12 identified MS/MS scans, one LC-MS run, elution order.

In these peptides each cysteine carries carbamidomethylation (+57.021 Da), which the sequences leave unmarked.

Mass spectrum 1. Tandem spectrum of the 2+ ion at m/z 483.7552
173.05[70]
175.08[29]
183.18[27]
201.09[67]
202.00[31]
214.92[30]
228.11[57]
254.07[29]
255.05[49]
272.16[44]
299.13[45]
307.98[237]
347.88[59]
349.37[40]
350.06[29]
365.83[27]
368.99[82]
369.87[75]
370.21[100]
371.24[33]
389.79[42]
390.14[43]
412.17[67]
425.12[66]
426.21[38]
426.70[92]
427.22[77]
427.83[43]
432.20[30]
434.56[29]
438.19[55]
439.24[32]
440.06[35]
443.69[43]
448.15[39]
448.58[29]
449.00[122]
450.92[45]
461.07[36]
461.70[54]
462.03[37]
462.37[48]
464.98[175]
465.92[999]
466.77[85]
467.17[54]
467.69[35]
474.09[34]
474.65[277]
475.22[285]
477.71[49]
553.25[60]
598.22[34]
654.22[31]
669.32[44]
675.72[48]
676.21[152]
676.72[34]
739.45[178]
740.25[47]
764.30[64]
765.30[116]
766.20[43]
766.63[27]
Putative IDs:
* LNADKYSR | firm
Matched intensity: 16%
Precursor neutral mass: 965.496 Da
Peaks accounted for: 175.08 = y1, 425.12 = y3, 553.25 = y4, 739.45 = y6, 370.21 = y6++, 228.11 = b2, 299.13 = b3, 474.65 = precursor-H2O++

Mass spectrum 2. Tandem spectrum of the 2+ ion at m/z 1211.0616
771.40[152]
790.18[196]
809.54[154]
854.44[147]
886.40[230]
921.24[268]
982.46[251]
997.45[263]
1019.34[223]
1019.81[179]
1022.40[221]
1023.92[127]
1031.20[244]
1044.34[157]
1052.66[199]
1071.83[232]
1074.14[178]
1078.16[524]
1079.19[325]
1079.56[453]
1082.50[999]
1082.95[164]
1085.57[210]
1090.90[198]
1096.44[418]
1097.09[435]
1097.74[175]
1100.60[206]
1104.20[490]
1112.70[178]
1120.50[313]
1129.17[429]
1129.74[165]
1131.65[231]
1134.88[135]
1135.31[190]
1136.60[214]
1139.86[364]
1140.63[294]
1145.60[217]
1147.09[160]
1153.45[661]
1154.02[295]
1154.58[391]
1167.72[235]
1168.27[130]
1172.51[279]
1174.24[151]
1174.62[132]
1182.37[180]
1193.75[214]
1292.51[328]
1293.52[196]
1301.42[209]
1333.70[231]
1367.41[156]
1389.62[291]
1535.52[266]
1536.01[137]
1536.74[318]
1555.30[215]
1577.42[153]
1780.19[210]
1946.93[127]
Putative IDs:
* AADEAGQKDKDGDTASASQETVAR | good
Matched intensity: 28%
Precursor neutral mass: 2420.109 Da
Peaks accounted for: 790.18 = y7, 1019.34 = y10, 1120.50 = y11, 1292.51 = y13, 1535.52 = y15, 982.46 = y19++, 1082.50 = y21++, 1139.86 = y22++, 771.40 = b8, 886.40 = b9, 1129.17 = b11, 1301.42 = b13, 997.45 = b10-NH3, 1168.27 = b12-H2O, 1293.52 = y13 M+1

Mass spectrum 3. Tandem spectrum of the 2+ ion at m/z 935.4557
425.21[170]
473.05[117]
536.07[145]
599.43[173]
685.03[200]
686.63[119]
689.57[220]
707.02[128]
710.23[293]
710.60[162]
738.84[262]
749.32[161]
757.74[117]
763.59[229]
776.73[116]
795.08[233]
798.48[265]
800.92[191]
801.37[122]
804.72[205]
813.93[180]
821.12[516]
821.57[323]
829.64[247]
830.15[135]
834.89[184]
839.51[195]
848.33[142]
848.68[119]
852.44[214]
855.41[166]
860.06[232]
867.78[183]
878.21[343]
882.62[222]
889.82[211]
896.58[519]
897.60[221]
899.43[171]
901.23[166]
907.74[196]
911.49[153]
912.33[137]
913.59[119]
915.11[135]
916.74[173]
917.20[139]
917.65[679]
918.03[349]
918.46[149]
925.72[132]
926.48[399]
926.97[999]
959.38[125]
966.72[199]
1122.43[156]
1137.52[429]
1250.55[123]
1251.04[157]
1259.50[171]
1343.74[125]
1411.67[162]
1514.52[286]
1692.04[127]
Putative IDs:
* SSTTNELGNHTEAGNPLK | good
Matched intensity: 13%
Precursor neutral mass: 1868.897 Da
Peaks accounted for: 599.43 = y6, 829.64 = y8, 966.72 = y9, 1137.52 = y11, 1251.04 = y12, 848.68 = y16++, 710.60 = y7-H2O, 926.48 = precursor-H2O++

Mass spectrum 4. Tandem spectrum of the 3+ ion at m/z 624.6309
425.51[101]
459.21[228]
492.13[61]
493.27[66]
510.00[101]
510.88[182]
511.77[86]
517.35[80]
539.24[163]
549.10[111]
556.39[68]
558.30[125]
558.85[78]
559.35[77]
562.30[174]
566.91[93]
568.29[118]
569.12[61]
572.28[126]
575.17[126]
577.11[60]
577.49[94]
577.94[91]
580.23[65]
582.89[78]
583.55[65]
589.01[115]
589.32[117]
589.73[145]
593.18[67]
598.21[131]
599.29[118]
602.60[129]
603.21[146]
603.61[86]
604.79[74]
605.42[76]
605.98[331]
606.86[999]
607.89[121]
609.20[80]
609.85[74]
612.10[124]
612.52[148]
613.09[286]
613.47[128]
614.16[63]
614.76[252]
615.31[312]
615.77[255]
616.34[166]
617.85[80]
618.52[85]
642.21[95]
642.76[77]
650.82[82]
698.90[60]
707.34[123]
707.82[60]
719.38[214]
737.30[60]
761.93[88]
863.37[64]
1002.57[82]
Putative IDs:
* DSINHLGGNNMM[Oxidation]LPQSK | good
Matched intensity: 13%
Precursor neutral mass: 1870.871 Da
Peaks accounted for: 459.21 = y4, 572.28 = y5, 719.38 = y6, 737.30 = b7, 577.49 = b11++, 650.82 = b12++, 707.34 = b13++, 863.37 = b16++, 568.29 = y10++ or b11-H2O++

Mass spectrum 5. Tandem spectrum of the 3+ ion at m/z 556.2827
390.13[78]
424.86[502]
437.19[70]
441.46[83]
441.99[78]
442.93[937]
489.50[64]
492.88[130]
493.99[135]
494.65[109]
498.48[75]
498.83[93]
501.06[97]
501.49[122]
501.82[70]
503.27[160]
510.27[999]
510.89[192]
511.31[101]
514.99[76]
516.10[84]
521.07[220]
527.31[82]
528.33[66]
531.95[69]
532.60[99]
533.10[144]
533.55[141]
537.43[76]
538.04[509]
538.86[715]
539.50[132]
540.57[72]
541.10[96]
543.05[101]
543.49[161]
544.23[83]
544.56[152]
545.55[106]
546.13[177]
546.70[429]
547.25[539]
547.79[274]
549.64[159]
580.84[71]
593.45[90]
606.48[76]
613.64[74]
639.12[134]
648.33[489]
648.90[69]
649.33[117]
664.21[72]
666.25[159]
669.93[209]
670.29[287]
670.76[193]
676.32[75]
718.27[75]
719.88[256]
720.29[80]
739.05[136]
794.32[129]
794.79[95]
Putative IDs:
* NPNPPQPQQYLQSR | good
Matched intensity: 19%
Precursor neutral mass: 1665.826 Da
Peaks accounted for: 390.13 = y3, 503.27 = y4, 666.25 = y5, 794.32 = y6, 510.27 = y8++, 648.33 = b6, 437.19 = b8++, 501.49 = b9++ or y8-H2O++

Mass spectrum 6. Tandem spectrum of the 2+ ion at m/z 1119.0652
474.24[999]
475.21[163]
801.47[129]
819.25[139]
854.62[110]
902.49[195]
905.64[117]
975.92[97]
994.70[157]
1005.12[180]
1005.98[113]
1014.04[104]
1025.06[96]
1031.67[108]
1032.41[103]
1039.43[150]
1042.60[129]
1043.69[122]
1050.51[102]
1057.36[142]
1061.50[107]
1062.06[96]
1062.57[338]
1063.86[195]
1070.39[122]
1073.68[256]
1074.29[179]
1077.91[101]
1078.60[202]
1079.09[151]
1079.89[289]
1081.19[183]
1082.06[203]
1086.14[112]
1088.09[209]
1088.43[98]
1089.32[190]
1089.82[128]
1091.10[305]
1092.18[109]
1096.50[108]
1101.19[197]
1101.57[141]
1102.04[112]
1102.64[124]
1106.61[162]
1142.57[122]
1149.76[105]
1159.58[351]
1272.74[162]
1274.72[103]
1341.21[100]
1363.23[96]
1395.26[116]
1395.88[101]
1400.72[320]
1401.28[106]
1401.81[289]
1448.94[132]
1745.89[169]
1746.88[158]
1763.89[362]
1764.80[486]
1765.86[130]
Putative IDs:
* VLYSSSTVQIQEEDALPETK | good
Matched intensity: 32%
Precursor neutral mass: 2236.116 Da
Peaks accounted for: 474.24 = y4, 902.49 = y8, 1159.58 = y10, 1272.74 = y11, 1400.72 = y12, 1078.60 = b10, 1763.89 = b16, 1142.57 = y10-NH3, 1061.50 = b10-NH3, 1745.89 = b16-H2O, 475.21 = y4 M+1, 1764.80 = b16 M+1

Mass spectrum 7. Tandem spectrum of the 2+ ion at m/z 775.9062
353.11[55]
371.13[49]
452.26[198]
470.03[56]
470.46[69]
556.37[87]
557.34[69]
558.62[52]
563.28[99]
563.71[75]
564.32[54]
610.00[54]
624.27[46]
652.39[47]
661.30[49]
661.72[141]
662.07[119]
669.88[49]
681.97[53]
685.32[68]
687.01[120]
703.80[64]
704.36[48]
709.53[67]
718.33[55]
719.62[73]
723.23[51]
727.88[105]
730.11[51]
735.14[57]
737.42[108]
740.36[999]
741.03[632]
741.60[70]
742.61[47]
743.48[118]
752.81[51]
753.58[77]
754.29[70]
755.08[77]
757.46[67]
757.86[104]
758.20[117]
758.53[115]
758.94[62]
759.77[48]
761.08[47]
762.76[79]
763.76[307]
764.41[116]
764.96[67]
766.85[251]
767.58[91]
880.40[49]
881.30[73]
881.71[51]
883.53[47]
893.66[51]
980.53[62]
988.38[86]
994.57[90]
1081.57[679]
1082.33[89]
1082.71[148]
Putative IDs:
* SLNEILGSSSSLTSR | good
Matched intensity: 11%
Precursor neutral mass: 1549.798 Da
Peaks accounted for: 563.28 = y5, 737.42 = y7, 994.57 = y10, 988.38 = b10, 652.39 = b6-H2O, 709.53 = b7-H2O, 883.53 = b9-H2O, 766.85 = precursor-H2O++

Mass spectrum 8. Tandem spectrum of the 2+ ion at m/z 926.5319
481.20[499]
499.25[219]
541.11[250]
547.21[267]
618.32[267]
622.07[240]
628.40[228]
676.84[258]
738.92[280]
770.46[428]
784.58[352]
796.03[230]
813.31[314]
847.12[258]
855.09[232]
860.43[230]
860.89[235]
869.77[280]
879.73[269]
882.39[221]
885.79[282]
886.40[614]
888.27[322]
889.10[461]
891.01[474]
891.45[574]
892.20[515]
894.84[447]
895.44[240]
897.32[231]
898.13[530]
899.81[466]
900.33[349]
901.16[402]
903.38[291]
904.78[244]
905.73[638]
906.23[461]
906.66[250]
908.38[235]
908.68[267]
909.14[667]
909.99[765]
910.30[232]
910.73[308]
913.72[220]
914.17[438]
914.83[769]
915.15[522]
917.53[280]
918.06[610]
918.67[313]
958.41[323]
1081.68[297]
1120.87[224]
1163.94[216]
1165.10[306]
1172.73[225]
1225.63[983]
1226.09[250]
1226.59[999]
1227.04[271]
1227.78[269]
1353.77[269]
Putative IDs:
* ATVNIKPNLQIIADDVK | good
Matched intensity: 13%
Precursor neutral mass: 1851.049 Da
Peaks accounted for: 547.21 = y5, 1225.63 = y11, 1353.77 = y12, 891.01 = y16++, 499.25 = b5, 481.20 = b5-H2O, 917.53 = precursor-H2O++

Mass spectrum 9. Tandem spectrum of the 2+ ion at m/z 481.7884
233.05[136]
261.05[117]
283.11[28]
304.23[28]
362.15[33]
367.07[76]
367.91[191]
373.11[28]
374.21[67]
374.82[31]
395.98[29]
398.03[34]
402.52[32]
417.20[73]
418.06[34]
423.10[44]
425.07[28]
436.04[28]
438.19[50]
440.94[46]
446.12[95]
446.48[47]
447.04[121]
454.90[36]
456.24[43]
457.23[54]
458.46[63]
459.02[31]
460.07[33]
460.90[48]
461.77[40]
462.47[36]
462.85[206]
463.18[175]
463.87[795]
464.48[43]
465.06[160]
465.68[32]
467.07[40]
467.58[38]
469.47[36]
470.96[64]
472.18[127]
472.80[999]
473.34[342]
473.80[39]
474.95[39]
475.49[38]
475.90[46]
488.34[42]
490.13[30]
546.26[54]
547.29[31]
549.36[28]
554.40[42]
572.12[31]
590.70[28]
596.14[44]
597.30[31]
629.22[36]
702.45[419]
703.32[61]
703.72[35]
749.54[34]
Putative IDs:
* IFTLALER | firm
Matched intensity: 34%
Precursor neutral mass: 961.562 Da
Peaks accounted for: 304.23 = y2, 417.20 = y3, 488.34 = y4, 702.45 = y6, 261.05 = b2, 362.15 = b3, 546.26 = b5, 457.23 = b4-H2O, 233.05 = a2, 472.80 = precursor-H2O++, 703.32 = y6 M+1

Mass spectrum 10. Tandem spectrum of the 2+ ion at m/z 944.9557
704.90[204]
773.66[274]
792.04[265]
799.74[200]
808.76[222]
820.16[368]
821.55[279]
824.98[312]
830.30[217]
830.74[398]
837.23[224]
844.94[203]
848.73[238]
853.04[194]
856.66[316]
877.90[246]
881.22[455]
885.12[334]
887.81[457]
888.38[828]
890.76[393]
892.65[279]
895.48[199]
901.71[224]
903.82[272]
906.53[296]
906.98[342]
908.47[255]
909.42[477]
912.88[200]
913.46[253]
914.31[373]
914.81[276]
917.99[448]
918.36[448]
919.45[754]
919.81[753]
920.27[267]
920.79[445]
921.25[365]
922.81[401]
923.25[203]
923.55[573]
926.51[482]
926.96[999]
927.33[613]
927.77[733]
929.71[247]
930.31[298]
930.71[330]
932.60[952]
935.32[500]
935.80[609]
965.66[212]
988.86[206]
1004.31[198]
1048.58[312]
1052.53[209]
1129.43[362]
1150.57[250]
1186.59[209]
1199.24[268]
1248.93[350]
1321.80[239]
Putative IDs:
* SYGSMDSLEPSKLFAEK | good
Matched intensity: 9%
Precursor neutral mass: 1887.897 Da
Peaks accounted for: 919.81 = y8, 1048.58 = y9, 1248.93 = y11, 820.16 = y15++, 901.71 = y16++ or y8-H2O

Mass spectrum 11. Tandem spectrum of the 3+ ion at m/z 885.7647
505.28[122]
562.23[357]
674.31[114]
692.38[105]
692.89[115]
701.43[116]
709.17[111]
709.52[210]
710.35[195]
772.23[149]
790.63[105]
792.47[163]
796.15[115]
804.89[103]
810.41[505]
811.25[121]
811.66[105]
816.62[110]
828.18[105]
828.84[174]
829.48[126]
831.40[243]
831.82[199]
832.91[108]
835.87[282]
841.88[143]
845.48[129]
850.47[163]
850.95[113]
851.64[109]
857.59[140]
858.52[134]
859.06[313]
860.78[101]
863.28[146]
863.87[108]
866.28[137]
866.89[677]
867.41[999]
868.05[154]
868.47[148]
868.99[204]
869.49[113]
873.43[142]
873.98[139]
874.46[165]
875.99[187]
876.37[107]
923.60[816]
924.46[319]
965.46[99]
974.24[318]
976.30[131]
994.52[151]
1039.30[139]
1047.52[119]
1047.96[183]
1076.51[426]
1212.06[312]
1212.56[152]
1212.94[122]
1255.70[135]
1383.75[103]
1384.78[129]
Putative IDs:
* EAEEVAKQIEEYGGQAITFGGDVSK | good
Matched intensity: 37%
Precursor neutral mass: 2654.272 Da
Peaks accounted for: 505.28 = y5, 562.23 = y6, 709.52 = y7, 810.41 = y8, 994.52 = y10, 829.48 = y16++, 831.40 = b15++, 866.89 = b16++, 974.24 = b18++, 1047.52 = b19++, 1076.51 = b20++, 1212.06 = b23++, 792.47 = y8-H2O, 923.60 = y9 or b17++, 811.25 = y8 M+1

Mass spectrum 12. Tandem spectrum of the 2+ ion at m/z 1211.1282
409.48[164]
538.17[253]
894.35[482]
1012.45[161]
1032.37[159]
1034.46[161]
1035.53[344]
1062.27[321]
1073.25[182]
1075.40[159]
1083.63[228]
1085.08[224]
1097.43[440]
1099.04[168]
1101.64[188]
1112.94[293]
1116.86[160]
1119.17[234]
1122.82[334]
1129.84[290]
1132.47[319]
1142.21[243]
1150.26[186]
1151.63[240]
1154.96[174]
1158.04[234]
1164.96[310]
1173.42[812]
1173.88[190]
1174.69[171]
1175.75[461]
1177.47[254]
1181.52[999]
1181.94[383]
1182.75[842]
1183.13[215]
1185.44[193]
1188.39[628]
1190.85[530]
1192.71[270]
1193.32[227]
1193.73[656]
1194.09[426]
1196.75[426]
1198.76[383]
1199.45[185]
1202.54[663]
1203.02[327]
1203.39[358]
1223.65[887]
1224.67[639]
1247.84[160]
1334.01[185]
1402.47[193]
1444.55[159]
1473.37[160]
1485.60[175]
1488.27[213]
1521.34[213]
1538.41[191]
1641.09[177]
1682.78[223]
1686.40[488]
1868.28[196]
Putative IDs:
* QGIPLITGRFDSLEQLDEFSR | good
Matched intensity: 22%
Precursor neutral mass: 2420.242 Da
Peaks accounted for: 409.48 = y3, 538.17 = y4, 894.35 = y7, 1223.65 = y10, 1485.60 = y12, 1062.27 = y18++, 1083.63 = b10, 1198.76 = b11, 1202.54 = precursor-H2O++, 1203.02 = precursor-NH3++, 1224.67 = y10 M+1

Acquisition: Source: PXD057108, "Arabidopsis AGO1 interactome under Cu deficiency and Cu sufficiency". Sampled organism(s): Arabidopsis thaliana. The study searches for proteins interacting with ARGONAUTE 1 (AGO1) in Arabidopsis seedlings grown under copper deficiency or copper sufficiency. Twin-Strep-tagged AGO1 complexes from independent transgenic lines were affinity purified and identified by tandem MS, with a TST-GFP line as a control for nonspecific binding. Seedlings grown 12 days on Cu-sufficient or Cu-deficient plates; TST-AGO1 complexes purified on Strep-Tactin XT; short SDS-PAGE, in-gel trypsin digestion, C18 desalting; nanoLC C18 60 min gradient, Orbitrap Fusion positive DDA Top50 with CID ion-trap MS/MS. Sample details: strain: Col-0; material: seedlings; time: 12 days growth; extract: Strep-Tactin affinity purification of TST-AGO1 complexes. Digestion was done with trypsin. Fragmentation by CID; spectra measured on Orbitrap Fusion. MS2 resolution: low (0.5 m/z tolerance).